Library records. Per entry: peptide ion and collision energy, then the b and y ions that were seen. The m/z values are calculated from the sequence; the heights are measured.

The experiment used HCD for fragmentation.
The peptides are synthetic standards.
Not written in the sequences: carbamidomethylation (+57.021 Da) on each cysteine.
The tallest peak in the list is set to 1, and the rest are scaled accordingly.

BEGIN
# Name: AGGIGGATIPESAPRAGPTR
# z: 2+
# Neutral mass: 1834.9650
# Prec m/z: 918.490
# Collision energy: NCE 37
# Peak m/z|Relative intensity|Annotation
175.119|0.739|y1
186.087|0.291|b3
501.278|0.288|y5
569.802|0.702|y11 2+
585.299|0.437|b8
626.344|0.302|y12 2+
754.432|0.369|y7
854.460|0.353|y18 2+
912.501|0.319|y9
1138.596|1.000|y11
1335.702|0.372|b15
END

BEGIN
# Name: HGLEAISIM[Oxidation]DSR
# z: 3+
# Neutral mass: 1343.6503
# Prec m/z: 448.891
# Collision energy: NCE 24
# Peak m/z|Relative intensity|Annotation
175.119|0.016|y1
195.088|0.033|b2
254.629|0.009|b5 2+
262.151|0.224|y2
262.610|0.056|y4 2+
308.172|0.033|b3
311.171|0.018|b6 2+
319.152|0.130|y5 2+
354.687|0.105|b7 2+
362.668|0.122|y6 2+
377.178|0.150|y3
419.210|0.033|y7 2+
437.214|0.121|b4
508.251|1.000|b5
524.213|0.740|y4
621.336|0.318|b6
637.297|0.230|y5
708.367|0.210|b7
724.329|0.575|y6
821.452|0.033|b8
837.413|0.013|y7
END

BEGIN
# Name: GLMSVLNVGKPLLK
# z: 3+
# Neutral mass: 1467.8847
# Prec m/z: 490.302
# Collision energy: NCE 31
# Peak m/z|Relative intensity|Annotation
147.113|0.194|y1
171.113|0.502|b2
260.197|0.100|y2
302.153|0.036|b3
377.763|0.024|y7 2+
434.784|0.215|y8 2+
470.334|0.546|y4
491.326|0.623|y9 2+
540.861|0.334|y10 2+
584.377|1.000|y11 2+
598.429|0.062|y5
649.897|0.845|y12 2+
655.450|0.847|y6
754.519|0.389|y7
868.561|0.702|y8
981.646|0.424|y9
1080.714|0.055|y10
1167.746|0.034|y11
END

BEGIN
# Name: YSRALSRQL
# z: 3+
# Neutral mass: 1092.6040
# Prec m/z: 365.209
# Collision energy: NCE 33
# Peak m/z|Relative intensity|Annotation
132.102|0.032|y1
204.106|0.005|b3 2+
239.624|0.005|b4 2+
251.103|0.006|b2
260.160|0.019|y2
344.211|0.007|y6 2+
407.204|0.056|b3
416.262|0.037|y3
417.733|0.053|b7 2+
422.262|0.055|y7 2+
465.778|1.000|y8 2+
478.241|0.030|b4
481.762|0.021|b8 2+
503.294|0.250|y4
591.325|0.009|b5
616.378|0.054|y5
678.357|0.006|b6
687.415|0.113|y6
END

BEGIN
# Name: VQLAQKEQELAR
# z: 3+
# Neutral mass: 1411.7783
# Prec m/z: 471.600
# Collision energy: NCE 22
# Peak m/z|Relative intensity|Annotation
175.119|0.005|y1
228.134|0.238|b2
244.645|0.001|y4 2+
246.156|0.007|y2
308.674|0.002|y5 2+
341.218|0.035|b3
359.240|0.012|y3
373.196|0.001|y6 2+
399.229|0.004|b7 2+
437.243|0.025|y7 2+
463.259|0.004|b8 2+
488.283|0.018|y4
501.272|0.040|y8 2+
527.780|0.004|b9 2+
536.791|0.237|y9 2+
540.314|0.002|b5
584.322|0.010|b10 2+
593.333|1.000|y10 2+
616.341|0.014|y5
657.362|0.082|y11 2+
668.409|0.001|b6
745.384|0.017|y6
797.452|0.002|b7
873.479|0.012|y7
END

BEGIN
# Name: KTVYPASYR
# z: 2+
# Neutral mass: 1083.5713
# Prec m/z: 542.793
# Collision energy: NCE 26
# Peak m/z|Relative intensity|Annotation
175.119|0.026|y1
230.150|0.146|b2
297.156|0.020|y5 2+
329.218|0.091|b3
378.687|0.045|y6 2+
425.214|0.015|y3
478.745|0.016|y8 2+
492.282|0.205|b4
496.251|0.025|y4
593.304|0.900|y5
756.367|0.561|y6
855.436|0.744|y7
910.467|0.021|b8
956.484|1.000|y8
END

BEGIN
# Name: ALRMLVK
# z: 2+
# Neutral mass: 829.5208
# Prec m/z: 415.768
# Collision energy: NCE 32
# Peak m/z|Relative intensity|Annotation
147.113|0.657|y1
185.128|0.025|b2
236.639|0.035|b4 2+
246.181|0.120|y2
293.181|0.040|b5 2+
323.707|0.004|y5 2+
341.230|0.137|b3
342.715|0.005|b6 2+
359.265|0.013|y3
380.249|0.028|y6 2+
472.270|0.206|b4
490.306|0.023|y4
585.354|1.000|b5
646.407|0.068|y5
684.423|0.655|b6
759.491|0.025|y6
END

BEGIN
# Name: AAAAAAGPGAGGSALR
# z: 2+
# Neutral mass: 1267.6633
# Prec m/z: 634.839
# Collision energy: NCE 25
# Peak m/z|Relative intensity|Annotation
143.081|0.039|b2
175.119|0.025|y1
214.119|0.176|b3
285.156|0.330|b4
356.193|0.493|b5
359.240|0.014|y3
393.217|0.052|y9 2+
421.728|0.027|y10 2+
427.230|0.342|b6
446.272|0.015|y4
457.246|0.038|y11 2+
484.251|0.257|b7
492.765|0.077|y12 2+
503.294|0.025|y5
528.283|0.095|y13 2+
560.315|0.137|y6
563.802|0.072|y14 2+
581.304|0.019|b8
631.352|0.038|y7
638.326|0.027|b9
688.374|0.036|y8
709.363|0.050|b10
785.426|0.712|y9
842.448|1.000|y10
913.485|0.530|y11
984.522|0.279|y12
1055.559|0.040|y13
1126.596|0.022|y14
END

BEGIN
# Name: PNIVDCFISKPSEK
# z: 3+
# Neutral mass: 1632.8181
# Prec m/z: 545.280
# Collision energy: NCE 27
# Peak m/z|Relative intensity|Annotation
147.113|0.872|y1
212.103|1.000|b2
325.187|0.482|b3
394.729|0.150|y7 2+
460.240|0.533|y4
539.282|0.383|b5
548.279|0.273|y9 2+
605.792|0.728|y10 2+
655.326|0.941|y11 2+
675.367|0.940|y6
699.313|0.312|b6
711.869|0.862|y12 2+
768.890|0.788|y13 2+
788.451|0.437|y7
846.381|0.167|b7
END

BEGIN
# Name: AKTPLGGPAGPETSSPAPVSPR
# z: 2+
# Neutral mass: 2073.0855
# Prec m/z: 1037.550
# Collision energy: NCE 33
# Peak m/z|Relative intensity|Annotation
175.119|0.055|y1
200.139|0.264|b2
272.172|0.197|y2
301.187|0.163|b3
359.204|0.258|y3
398.240|0.061|b4
511.324|0.063|b5
555.325|0.441|y5
568.345|0.046|b6
612.815|0.066|y12 2+
625.367|0.068|b7
626.362|0.061|y6
641.325|0.092|y13 2+
723.415|0.440|y7
725.370|0.257|y15 2+
753.881|0.112|y16 2+
782.392|0.111|y17 2+
793.457|0.080|b9
810.447|0.255|y8
850.478|0.076|b10
887.460|1.000|y19 2+
897.479|0.316|y9
937.984|0.228|y20 2+
998.527|0.334|y10
1076.573|0.031|b12
1127.569|0.053|y11
1224.622|0.904|y12
1264.653|0.051|b14
1281.643|0.838|y13
1352.680|0.167|y14
1449.733|0.761|y15
1506.755|0.433|y16
1519.775|0.060|b17
1563.776|0.790|y17
1676.860|0.114|y18
1773.913|0.316|y19
1874.961|0.037|y20
END

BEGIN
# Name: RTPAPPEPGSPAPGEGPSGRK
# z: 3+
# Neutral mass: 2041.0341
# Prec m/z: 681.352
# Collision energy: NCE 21
# Peak m/z|Relative intensity|Annotation
147.113|0.011|y1
262.153|0.063|b5 2+
301.174|0.064|y6 2+
310.679|0.030|b6 2+
375.201|0.027|b7 2+
423.727|0.019|b8 2+
426.246|0.128|b4
442.733|0.559|y9 2+
452.238|0.042|b9 2+
495.754|0.165|b10 2+
526.778|0.418|y11 2+
544.280|0.027|b11 2+
570.294|0.064|y12 2+
579.799|0.180|b12 2+
601.342|0.044|y6
628.325|0.058|b13 2+
647.331|1.000|y14 2+
721.357|0.065|b15 2+
730.384|0.028|y7
749.394|0.661|b7
787.406|0.025|y8
808.905|0.086|y17 2+
884.458|0.313|y9
903.468|0.028|b9
943.474|0.025|y20 2+
955.496|0.024|y10
990.500|0.201|b10
1052.548|0.128|y11
1158.590|0.158|b12
1196.602|0.023|y13
1293.655|0.044|y14
END